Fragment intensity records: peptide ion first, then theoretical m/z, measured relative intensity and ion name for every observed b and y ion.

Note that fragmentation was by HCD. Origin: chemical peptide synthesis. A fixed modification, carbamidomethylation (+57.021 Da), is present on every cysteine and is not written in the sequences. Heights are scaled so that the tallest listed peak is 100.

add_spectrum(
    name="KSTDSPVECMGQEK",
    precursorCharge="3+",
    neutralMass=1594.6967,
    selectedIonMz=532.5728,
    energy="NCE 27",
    peakList=[(147.113, 9, "y1"), (260.124, 1, "b5++"), (276.155, 8, "y2"), (296.642, 2, "y5++"), (308.650, 37, "b6++"), (358.185, 7, "b7++"), (376.657, 22, "y6++"), (404.214, 2, "y3"), (422.706, 10, "b8++"), (432.209, 3, "b4"), (441.178, 9, "y7++"), (461.235, 76, "y4"), (502.721, 5, "b9++"), (519.241, 73, "b5"), (539.239, 17, "y9++"), (592.276, 59, "y5"), (616.294, 26, "b6"), (715.362, 80, "b7"), (734.308, 2, "y13++"), (752.307, 91, "y6"), (844.405, 33, "b8"), (881.349, 100, "y7"), (980.418, 6, "y8"), (1004.435, 13, "b9")]
)

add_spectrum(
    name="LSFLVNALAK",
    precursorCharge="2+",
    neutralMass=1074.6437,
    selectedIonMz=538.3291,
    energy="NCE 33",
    peakList=[(147.113, 7, "y1"), (201.123, 35, "b2"), (218.150, 13, "y2"), (331.234, 10, "y3"), (348.192, 18, "b3"), (364.737, 2, "y7++"), (402.271, 10, "y4"), (438.271, 6, "y8++"), (461.276, 3, "b4"), (516.314, 36, "y5"), (560.344, 1, "b5"), (615.382, 100, "y6"), (728.466, 64, "y7"), (745.424, 2, "b7"), (858.508, 1, "b8"), (875.535, 60, "y8"), (962.567, 49, "y9")]
)

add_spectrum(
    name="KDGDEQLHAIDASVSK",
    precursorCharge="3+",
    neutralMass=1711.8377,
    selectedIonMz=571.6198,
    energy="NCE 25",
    peakList=[(147.113, 37, "y1"), (234.145, 32, "y2"), (244.129, 19, "b2"), (462.215, 52, "b8++"), (464.248, 33, "y9++"), (491.282, 16, "y5"), (497.733, 43, "b9++"), (554.275, 32, "b10++"), (606.309, 17, "y6"), (611.789, 28, "b11++"), (647.307, 12, "b12++"), (690.823, 28, "b13++"), (719.393, 35, "y7"), (735.365, 47, "y14++"), (740.357, 25, "b14++"), (783.873, 20, "b15++"), (786.363, 20, "b7"), (790.430, 27, "y8"), (792.879, 100, "y15++")]
)

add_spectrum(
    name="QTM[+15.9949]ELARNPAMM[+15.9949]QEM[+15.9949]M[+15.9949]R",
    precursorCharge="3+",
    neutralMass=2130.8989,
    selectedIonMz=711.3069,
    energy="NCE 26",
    peakList=[(230.114, 13, "b2"), (437.167, 14, "y6++"), (469.190, 32, "y3"), (480.732, 7, "b8++"), (502.687, 28, "y7++"), (564.777, 26, "b10++"), (586.732, 50, "y9++"), (598.232, 29, "y4"), (690.313, 66, "b6"), (721.804, 42, "y11++"), (726.291, 48, "y5"), (757.323, 100, "y12++"), (813.865, 59, "y13++"), (873.326, 38, "y6"), (878.386, 51, "y14++"), (951.904, 80, "y15++"), (1004.367, 58, "y7")]
)

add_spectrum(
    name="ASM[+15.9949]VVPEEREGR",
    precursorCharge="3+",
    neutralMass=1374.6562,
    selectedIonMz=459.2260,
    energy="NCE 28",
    peakList=[(159.076, 7, "b2"), (175.119, 1, "y1"), (232.140, 5, "y2"), (259.146, 2, "y4++"), (306.112, 7, "b3"), (323.667, 17, "y5++"), (361.183, 1, "y3"), (388.188, 1, "y6++"), (405.180, 4, "b4"), (436.715, 74, "y7++"), (486.249, 58, "y8++"), (517.284, 1, "y4"), (535.783, 100, "y9++"), (609.301, 38, "y10++"), (646.327, 1, "y5"), (652.817, 7, "y11++"), (872.422, 3, "y7")]
)

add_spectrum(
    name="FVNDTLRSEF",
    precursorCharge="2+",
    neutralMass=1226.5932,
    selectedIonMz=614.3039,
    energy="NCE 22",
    peakList=[(166.086, 14, "y1"), (247.144, 33, "b2"), (361.187, 8, "b3"), (382.161, 3, "y3"), (476.214, 6, "b4"), (491.235, 4, "y8++"), (531.764, 17, "b9++"), (538.262, 8, "y4"), (540.770, 7, "y9++"), (577.262, 5, "b5"), (651.346, 9, "y5"), (752.394, 9, "y6"), (846.447, 6, "b7"), (867.421, 16, "y7"), (933.479, 4, "b8"), (981.464, 100, "y8"), (1062.521, 8, "b9"), (1080.532, 6, "y9")]
)

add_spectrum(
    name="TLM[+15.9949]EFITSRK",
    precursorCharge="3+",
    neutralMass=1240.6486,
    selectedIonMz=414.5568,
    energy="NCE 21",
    peakList=[(147.113, 3, "y1"), (215.139, 15, "b2"), (246.150, 4, "y4++"), (302.692, 1, "y5++"), (376.227, 2, "y6++"), (390.246, 4, "y3"), (440.748, 14, "y7++"), (514.266, 100, "y8++"), (570.808, 24, "y9++"), (604.378, 5, "y5"), (638.285, 6, "b5"), (751.446, 3, "y6"), (880.489, 1, "y7")]
)

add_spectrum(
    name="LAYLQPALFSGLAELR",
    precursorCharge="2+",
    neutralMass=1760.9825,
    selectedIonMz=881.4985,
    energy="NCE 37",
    peakList=[(175.119, 10, "y1"), (185.128, 20, "b2"), (288.203, 18, "y2"), (348.192, 50, "b3"), (417.246, 2, "y3"), (461.276, 4, "b4"), (488.283, 4, "y4"), (587.335, 1, "y11++"), (589.334, 2, "b5"), (601.367, 2, "y5"), (658.388, 8, "y6"), (686.387, 2, "b6"), (745.420, 11, "y7"), (757.424, 2, "b7"), (892.489, 14, "y8"), (1005.573, 7, "y9"), (1017.577, 1, "b9"), (1076.610, 7, "y10"), (1173.663, 100, "y11"), (1301.721, 11, "y12"), (1414.805, 4, "y13"), (1577.869, 1, "y14")]
)

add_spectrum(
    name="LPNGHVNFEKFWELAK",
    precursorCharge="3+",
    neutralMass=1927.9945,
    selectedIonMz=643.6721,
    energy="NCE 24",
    peakList=[(147.113, 48, "y1"), (211.144, 37, "b2"), (218.150, 17, "y2"), (331.234, 16, "y3"), (397.216, 8, "y6++"), (460.277, 8, "y4"), (461.263, 17, "y7++"), (504.749, 16, "b9++"), (519.267, 8, "b5"), (568.796, 14, "b10++"), (599.319, 14, "y9++"), (618.336, 14, "b6"), (642.330, 15, "b11++"), (646.356, 20, "y5"), (656.340, 14, "y10++"), (705.874, 14, "y11++"), (732.379, 7, "b7"), (735.370, 7, "b12++"), (774.404, 22, "y12++"), (793.424, 48, "y6"), (799.891, 19, "b13++"), (802.915, 38, "y13++"), (856.433, 18, "b14++"), (859.936, 100, "y14++"), (891.952, 23, "b15++"), (908.462, 88, "y15++"), (921.519, 20, "y7"), (1008.490, 22, "b9")]
)

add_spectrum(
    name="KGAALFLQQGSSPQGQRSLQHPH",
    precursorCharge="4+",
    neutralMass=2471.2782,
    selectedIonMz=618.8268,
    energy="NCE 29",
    peakList=[(110.071, 16, "Imm-H"), (156.077, 35, "y1"), (186.124, 2, "b2"), (253.130, 58, "y2"), (257.161, 2, "b3"), (328.198, 4, "b4"), (351.221, 12, "b7++"), (390.188, 5, "y3"), (415.250, 5, "b8++"), (428.890, 12, "y11+++"), (441.282, 24, "b5"), (479.279, 3, "b9++"), (507.790, 5, "b10++"), (530.276, 7, "y9++"), (588.350, 87, "b6"), (591.291, 5, "y16+++"), (594.305, 4, "y10++"), (642.831, 42, "y11++"), (686.347, 23, "y12++"), (701.434, 50, "b7"), (729.863, 25, "y13++"), (758.374, 100, "y14++"), (822.404, 47, "y15++"), (829.493, 21, "b8"), (886.433, 8, "y16++")]
)

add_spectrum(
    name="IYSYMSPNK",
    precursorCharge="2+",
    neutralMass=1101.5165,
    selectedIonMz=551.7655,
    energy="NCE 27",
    peakList=[(147.113, 1, "y1"), (261.156, 1, "y2"), (277.155, 25, "b2"), (288.644, 1, "y5++"), (358.208, 16, "y3"), (364.187, 5, "b3"), (370.176, 1, "y6++"), (413.692, 1, "y7++"), (445.241, 11, "y4"), (495.223, 3, "y8++"), (527.250, 1, "b4"), (576.281, 11, "y5"), (658.291, 1, "b5"), (739.344, 12, "y6"), (745.323, 1, "b6"), (826.376, 100, "y7"), (956.418, 1, "b8"), (989.440, 22, "y8")]
)

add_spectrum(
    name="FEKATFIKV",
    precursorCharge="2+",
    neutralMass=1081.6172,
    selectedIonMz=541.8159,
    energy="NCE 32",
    peakList=[(118.086, 9, "y1"), (246.181, 100, "y2"), (277.118, 33, "b2"), (359.265, 14, "y3"), (362.687, 3, "b6++"), (403.760, 29, "y7++"), (419.229, 11, "b7++"), (468.282, 6, "y8++"), (476.250, 22, "b4"), (483.276, 5, "b8++"), (506.334, 8, "y4"), (577.298, 23, "b5"), (607.381, 17, "y5"), (678.419, 34, "y6"), (724.366, 51, "b6"), (806.513, 58, "y7"), (837.451, 53, "b7"), (935.556, 14, "y8"), (965.545, 1, "b8")]
)